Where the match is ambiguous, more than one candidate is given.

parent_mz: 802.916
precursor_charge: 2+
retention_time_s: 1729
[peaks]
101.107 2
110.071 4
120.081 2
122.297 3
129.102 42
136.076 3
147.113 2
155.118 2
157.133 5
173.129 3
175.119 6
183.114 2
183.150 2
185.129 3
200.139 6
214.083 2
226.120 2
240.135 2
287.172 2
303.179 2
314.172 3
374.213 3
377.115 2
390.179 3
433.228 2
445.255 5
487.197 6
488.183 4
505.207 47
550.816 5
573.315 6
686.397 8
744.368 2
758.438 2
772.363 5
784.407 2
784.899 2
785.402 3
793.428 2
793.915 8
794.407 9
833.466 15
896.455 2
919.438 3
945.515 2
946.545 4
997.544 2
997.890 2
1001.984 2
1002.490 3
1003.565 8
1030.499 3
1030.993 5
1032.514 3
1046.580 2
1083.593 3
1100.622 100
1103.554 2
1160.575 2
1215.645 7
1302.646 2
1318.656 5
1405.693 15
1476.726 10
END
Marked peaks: 101.11 = a1; 120.08 = imm(F); 175.12 = y1; 183.11 = b2-NH3; 200.14 = b2; 287.17 = b3; 303.18 = y2; 374.21 = y3; 377.12 = internal ASCD; 390.18 = b4; 445.26 = y4; 487.20 = b5-H2O; 488.18 = b5-NH3; 505.21 = b5; 550.82 = y10++; 573.32 = y5; 686.40 = y6; 744.37 = a8; 772.36 = b8; 793.92 = precursor-H2O++; 794.41 = precursor-NH3++; 833.47 = y7; 919.44 = b9; 946.55 = y8; 1003.57 = y9; 1032.51 = b10; 1083.59 = y10-NH3; 1100.62 = y10; 1160.58 = b11; 1215.65 = y11; 1302.65 = b13; 1318.66 = y12; 1405.69 = y13; 1476.73 = y14
Top hit: KASCDPGLFLQAAQR
Match probability: 0.99
Molecular formula: C69H113N21O21S | Bonds covered: 14 of 14 | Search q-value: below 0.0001 | Protein match: Chaperone protein ClpB (clpB, B2UQD4) | Position in protein: 51-65 | Organism: Akkermansia muciniphila | Order not fixed by the main ion series: none

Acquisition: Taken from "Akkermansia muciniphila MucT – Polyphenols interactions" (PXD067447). Sample: Akkermansia muciniphila ATCC BAA-835. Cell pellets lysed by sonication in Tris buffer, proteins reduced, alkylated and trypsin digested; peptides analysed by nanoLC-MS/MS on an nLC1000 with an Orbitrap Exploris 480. Recorded for this sample: strain: MucT (ATCC BAA-835); material: cells; medium: basal medium; treatment: vehicle control; time: 12 h. The proteins were cleaved with trypsin. The fragmentation method was HCD, and the measurements were made on Orbitrap Exploris 480.